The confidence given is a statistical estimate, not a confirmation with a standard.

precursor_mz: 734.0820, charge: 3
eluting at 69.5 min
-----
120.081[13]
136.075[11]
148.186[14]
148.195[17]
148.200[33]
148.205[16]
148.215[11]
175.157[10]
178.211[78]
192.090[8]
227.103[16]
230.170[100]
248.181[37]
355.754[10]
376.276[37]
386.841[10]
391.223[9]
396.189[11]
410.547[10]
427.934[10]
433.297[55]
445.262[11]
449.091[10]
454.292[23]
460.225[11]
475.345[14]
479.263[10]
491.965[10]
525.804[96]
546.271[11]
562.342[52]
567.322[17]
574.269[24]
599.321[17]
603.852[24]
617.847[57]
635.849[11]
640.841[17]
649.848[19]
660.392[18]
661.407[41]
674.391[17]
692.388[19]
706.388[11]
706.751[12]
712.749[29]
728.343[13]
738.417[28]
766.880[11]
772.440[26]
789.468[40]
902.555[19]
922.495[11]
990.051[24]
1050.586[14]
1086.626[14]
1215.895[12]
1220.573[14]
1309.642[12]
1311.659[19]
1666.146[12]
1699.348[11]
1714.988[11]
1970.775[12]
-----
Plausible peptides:
- (+229.16)-QK(+229.16)GYDM(+15.99)TIQVEGK(+229.16) (confident)
PTMs: a TMT 6/10/11-plex tag on the N-terminus, a TMT 6/10/11-plex tag on K2, oxidation on M6 and a TMT 6/10/11-plex tag on K13; Chemical formula: C88[13C]12H165N20[15N]3O29S; Calculated mass: 2199.2178 Da; Precursor mass error: +2.9 ppm; Matched intensity: 41%; Bond coverage: 8 of 12; Protein match: Pregnancy zone protein-like (PZP, A0ABI7YCX2); Protein positions: 311-323; Observed mass: 2199.224 Da; Residues the ladder does not order: Q1-D5
Ions assigned:
y1	376.276
y2	433.297
y3	562.342
y4	661.407
y5	789.468
y6	902.555
b5++	525.804
b6++	599.321
b7++	649.848
b8++	706.388
y5-NH3	772.440
b7-H2O++	640.841
precursor-CH4SO+++	712.749
Imm-Y	136.075
tag ion	230.170

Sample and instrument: This sample is of Felis catus origin. The digesting enzyme was trypsin. The instrument in this experiment was Orbitrap Fusion Lumos.